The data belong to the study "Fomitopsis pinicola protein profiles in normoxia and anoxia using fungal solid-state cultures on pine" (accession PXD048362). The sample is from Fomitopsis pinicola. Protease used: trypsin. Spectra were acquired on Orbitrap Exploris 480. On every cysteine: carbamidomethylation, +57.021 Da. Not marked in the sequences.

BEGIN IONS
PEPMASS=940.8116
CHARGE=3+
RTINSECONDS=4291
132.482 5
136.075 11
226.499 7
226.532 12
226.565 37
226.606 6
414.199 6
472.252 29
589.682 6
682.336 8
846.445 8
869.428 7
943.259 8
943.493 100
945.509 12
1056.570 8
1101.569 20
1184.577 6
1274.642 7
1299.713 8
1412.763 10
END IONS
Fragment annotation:
m/z 136.075: Y immonium
m/z 414.199: b5+
m/z 472.252: y9++
m/z 846.445: y8+
m/z 869.428: b9+
m/z 943.493: y9+
m/z 1056.570: y10+
m/z 1274.642: y12+
What it could be:
* VDAGAVDQLKGETYVSMLPGGQVTTQR (about even)
Measured neutral mass: 2819.413 Da